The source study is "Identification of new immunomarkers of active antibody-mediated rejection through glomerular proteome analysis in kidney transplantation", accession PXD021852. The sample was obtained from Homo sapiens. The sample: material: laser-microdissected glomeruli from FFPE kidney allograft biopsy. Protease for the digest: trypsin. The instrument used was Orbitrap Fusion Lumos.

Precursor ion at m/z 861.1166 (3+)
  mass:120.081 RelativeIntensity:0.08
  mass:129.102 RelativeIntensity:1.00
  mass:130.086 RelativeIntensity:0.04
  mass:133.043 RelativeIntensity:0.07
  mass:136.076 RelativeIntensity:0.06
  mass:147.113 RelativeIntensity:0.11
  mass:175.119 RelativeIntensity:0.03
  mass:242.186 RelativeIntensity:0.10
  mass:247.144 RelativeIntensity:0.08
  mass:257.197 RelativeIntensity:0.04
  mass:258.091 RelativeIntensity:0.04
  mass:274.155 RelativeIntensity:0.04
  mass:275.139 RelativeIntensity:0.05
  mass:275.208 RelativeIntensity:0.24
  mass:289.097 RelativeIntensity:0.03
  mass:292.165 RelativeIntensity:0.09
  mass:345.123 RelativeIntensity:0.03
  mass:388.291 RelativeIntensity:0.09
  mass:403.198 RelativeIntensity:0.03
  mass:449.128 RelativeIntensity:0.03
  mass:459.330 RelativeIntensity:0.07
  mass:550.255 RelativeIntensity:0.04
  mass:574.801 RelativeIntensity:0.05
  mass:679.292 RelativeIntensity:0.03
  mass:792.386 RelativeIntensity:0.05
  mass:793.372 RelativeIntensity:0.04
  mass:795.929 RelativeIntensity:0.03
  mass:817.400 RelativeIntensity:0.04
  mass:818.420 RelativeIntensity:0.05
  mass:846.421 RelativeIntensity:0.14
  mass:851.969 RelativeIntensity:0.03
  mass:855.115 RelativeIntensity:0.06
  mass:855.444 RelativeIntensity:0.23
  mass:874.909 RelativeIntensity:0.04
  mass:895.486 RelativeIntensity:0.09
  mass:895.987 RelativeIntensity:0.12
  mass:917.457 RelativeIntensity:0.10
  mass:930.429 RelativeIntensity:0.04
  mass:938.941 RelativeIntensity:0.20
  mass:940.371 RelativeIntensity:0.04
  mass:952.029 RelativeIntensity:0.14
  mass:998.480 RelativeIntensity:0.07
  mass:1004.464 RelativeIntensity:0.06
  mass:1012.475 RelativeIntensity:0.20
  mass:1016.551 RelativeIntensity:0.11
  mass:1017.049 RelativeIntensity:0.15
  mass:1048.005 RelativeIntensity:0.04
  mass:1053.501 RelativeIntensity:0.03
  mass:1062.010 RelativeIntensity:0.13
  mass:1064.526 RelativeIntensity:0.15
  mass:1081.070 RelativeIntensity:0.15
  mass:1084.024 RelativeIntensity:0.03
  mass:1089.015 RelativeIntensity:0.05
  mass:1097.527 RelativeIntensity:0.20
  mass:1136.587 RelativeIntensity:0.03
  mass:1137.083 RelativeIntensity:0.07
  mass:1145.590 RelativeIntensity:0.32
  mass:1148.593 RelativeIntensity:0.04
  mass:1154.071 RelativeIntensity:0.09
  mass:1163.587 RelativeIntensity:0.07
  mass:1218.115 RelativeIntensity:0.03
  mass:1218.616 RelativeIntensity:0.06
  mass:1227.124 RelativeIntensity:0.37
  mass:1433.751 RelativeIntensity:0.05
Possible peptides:
* KYEEELSLRPC[+57.0215]VENEFVALKK (firm)
Modified residues: carbamidomethylation on C11 | Elemental formula: C115H185N29O36S | Calculated monoisotopic mass: 2580.3258 Da | Precursor mass error: +0.9 ppm | Source protein: Keratin, type II cuticular Hb2 (KRT82, Q9NSB4) | Position in protein: 207-227 | Organism: Homo sapiens | Residues the ladder does not order: L8-R9, P10-E13, N14-E15
Fragment matches: y1 +K at 147.113, y2 +K at 275.208, y3 +L at 388.291, y4 +A at 459.330, y12 at 1433.751, y14(2+) +LR at 851.969, y15(2+) +S at 895.486, y16(2+) +L at 952.029, y17(2+) +E at 1016.551, y18(2+) +E at 1081.070, y19(2+) +E at 1145.590, y20(2+) +Y at 1227.124, y20(3+) at 818.420, b2 +KY at 292.165, b4 +EE at 550.255, b5 +E at 679.292, b9 at 1148.593, b9(2+) at 574.801, b13(2+) at 817.400, b15(2+) +NE at 938.941, b16(2+) +F at 1012.475, b17(2+) +V at 1062.010, b18(2+) +A at 1097.527, b19(2+) +L at 1154.071, b20(2+) +K at 1218.115, y1-H2O at 129.102, y1-NH3 at 130.086, y2-H2O at 257.197, y19-H2O(2+) at 1136.587, y19-NH3(2+) at 1137.083, y20-NH3(2+) at 1218.616, b2-H2O at 274.155, b2-NH3 at 275.139, b3-H2O at 403.198, b15-NH3(2+) at 930.429, b17-NH3(2+) at 1053.501, b18-NH3(2+) at 1089.015, precursor-H2O(3+) at 855.115, precursor-NH3(3+) at 855.444, internal LK at 242.186, internal FV at 247.144, internal PC[+57.0215] at 258.091, imm F at 120.081, imm C(cam) at 133.043, imm Y at 136.076, y15(2+) isotope at 895.987, y17(2+) isotope at 1017.049